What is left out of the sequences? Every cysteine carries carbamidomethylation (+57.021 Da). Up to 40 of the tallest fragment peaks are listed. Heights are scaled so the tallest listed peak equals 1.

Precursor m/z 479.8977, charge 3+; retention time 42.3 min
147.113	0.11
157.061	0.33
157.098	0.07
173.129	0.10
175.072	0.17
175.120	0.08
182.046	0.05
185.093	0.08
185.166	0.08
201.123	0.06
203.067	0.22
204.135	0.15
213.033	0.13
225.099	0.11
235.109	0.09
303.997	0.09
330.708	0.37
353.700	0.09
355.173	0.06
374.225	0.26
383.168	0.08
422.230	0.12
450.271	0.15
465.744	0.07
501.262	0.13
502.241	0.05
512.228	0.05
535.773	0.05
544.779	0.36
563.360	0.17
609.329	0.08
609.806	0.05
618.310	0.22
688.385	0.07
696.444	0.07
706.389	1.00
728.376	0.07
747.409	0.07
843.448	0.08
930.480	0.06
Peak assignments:
| m/z | ion |
|---|---|
| 175.120 | y1 |
| 706.389 | y6 |
| 353.700 | y6++ |
| 843.448 | y7 |
| 422.230 | y7++ |
| 930.480 | y8 |
| 465.744 | y8++ |
| 501.262 | y9++ |
| 544.779 | y10++ |
| 618.310 | y11++ |
| 203.067 | b2 |
| 688.385 | y6-H2O |
| 535.773 | y10-H2O++ |
| 609.806 | y11-NH3++ |
| 175.072 | a2 |
| 225.099 | internal-SH |
| 235.109 | internal-FS |
| 383.168 | internal-SASH |
Leading candidate: SDFSASHPTFVSR
Conf.: firm, 99%
Other candidates: -
Modifications: none
Error: +2.0 ppm
Matched intensity: 54%
Measured neutral mass: 1436.671 Da

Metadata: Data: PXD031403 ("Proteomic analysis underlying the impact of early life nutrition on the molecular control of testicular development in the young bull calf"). Derived from Bos taurus. Recorded for this sample: material: testes parenchyma. Peptides were generated by digestion with trypsin. The spectra come from Q Exactive, and fragmentation was by HCD.